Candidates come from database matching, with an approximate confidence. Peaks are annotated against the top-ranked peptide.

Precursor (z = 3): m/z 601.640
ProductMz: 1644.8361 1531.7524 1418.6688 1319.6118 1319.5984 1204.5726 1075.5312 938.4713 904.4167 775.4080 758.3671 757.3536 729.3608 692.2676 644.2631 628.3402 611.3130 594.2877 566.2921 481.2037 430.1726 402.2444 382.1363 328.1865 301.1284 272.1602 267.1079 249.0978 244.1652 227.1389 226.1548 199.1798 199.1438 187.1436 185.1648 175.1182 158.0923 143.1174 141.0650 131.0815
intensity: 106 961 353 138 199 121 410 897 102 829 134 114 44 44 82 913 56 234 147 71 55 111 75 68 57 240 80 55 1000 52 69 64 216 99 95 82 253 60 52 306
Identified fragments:
ion	m/z
a1	131.0815
y1-NH3	158.0923
y1	175.1182
a2	244.1652
int EH-H2O	249.0978
int EH	267.1079
b2	272.1602
int HY	301.1284
int IVD	328.1865
int DEH	382.1363
y3	402.2444
int EHY	430.1726
int VDEH	481.2037
y5-NH3	611.3130
y5	628.3402
y6	775.4080
y7	938.4713
y8	1075.5312
y9	1204.5726
y10	1319.5984
y11	1418.6688
y12	1531.7524
y13	1644.8361
Suggested sequence: (cam)-TIIVDEHYFPEINR - 70%
Neutral mass: 1801.898 Da

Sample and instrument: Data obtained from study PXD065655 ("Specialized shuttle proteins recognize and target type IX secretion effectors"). The sample derives from Flavobacterium johnsoniae. Proteolysis was carried out with trypsin. Instrument: Q Exactive Plus. Fragment m/z values are singly charged equivalents where a charge could be assigned, and as recorded otherwise.